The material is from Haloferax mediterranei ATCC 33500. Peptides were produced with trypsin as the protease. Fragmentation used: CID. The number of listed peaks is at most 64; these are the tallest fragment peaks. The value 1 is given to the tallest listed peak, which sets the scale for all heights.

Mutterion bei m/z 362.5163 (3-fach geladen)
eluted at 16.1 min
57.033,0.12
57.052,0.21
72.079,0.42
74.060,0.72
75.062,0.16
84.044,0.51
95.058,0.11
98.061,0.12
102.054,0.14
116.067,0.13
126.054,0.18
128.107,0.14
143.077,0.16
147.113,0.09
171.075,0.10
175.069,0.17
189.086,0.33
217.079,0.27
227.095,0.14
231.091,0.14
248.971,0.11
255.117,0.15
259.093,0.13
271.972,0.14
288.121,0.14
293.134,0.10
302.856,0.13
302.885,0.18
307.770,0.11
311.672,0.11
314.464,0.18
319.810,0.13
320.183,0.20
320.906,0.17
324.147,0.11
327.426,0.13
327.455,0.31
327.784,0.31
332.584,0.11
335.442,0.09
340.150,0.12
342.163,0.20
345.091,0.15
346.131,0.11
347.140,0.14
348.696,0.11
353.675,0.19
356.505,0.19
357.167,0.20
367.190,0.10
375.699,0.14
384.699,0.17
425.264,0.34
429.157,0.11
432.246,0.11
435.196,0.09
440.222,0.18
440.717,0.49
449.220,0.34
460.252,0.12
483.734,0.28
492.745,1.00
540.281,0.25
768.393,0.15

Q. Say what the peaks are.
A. 425.26 is y3, 540.28 is y4, 320.18 is y5^2, 768.39 is y6, 384.70 is y6^2, 449.22 is y7^2, 492.75 is y8^2, 189.09 is b2, 311.67 is y5-NH3^2, 375.70 is y6-H2O^2, 440.22 is y7-H2O^2, 440.72 is y7-NH3^2, 483.73 is y8-H2O^2, 171.08 is b2-H2O, 429.16 is b4-H2O, 74.06 is a1, 356.51 is prec-H2O^3, 217.08 is int(SE), 259.09 is int(EE), 72.08 is imm. V, 84.04 is imm. E-H2O, 102.05 is imm. E, 75.06 is a1 13C

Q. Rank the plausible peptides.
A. TSEEVDHIR (confidence 90%)

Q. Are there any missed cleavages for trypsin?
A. No, none.

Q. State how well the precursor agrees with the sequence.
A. A theoretical m/z of 362.5122 puts the error at +11.2 ppm.

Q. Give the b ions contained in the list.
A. b2.

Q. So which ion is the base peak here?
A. That peak, m/z 492.745, is y8^2: the last 8 residues (SEEVDHIR), charge 2+.